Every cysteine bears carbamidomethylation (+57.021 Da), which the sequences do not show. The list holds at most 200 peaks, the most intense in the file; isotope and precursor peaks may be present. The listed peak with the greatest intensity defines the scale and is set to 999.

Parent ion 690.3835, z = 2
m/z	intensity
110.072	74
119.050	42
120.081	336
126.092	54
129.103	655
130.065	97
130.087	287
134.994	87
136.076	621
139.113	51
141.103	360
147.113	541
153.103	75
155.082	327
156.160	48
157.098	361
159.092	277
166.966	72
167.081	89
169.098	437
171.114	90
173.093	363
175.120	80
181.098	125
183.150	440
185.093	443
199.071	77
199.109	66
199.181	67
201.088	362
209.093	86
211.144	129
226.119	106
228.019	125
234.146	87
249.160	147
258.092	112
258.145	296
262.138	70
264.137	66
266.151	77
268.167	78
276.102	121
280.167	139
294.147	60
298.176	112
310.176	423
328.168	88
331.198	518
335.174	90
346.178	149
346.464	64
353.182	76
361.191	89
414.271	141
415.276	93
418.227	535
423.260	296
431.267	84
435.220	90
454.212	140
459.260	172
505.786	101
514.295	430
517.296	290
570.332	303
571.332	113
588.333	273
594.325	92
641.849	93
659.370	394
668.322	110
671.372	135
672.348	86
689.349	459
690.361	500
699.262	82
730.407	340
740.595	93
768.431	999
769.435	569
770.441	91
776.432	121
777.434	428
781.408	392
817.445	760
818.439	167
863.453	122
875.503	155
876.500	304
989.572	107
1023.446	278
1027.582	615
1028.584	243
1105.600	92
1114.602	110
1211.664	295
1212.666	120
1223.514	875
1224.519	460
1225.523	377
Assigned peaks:
147.11	y1 +K
234.15	y2 +S
331.20	y3 +P
418.23	y4 +S
517.30	y5 +V
588.33	y6 +A
659.37	y7 +A
730.41	y8 +A
817.45	y9 +S
1027.58	y11 +PL
514.30	y11 2+
1114.60	y12 +S
1211.66	y13 +P
641.85	y14 2+ +A
169.10	b2 +PA
266.15	b3 +P
353.18	b4 +S
863.45	b10
129.10	y1-H2O
130.09	y1-NH3
570.33	y6-H2O
505.79	y11-NH3 2+
335.17	b4-H2O
141.10	a2
258.15	AVS internal
280.17	SPL-H2O internal
298.18	SPL internal
571.33	y6-H2O iso1
1028.58	y11 iso1
1212.67	y13 iso1
Peptide call: PAPSPLSAAAVSPSK
Confidence: 0.99
PTMs: none | Chemical formula: C61H102N16O20 | Calculated monoisotopic mass: 1378.7456 Da | Precursor error: +4.9 ppm | Share of listed intensity explained: 38% | From protein: Reticulon-4 (RTN4, Q9NQC3) | Location: 118-132 | Neutral mass: 1378.752 Da | Residues the ladder does not order: P5-L6

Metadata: Sample origin: Homo sapiens. MS2 fragmentation method: HCD.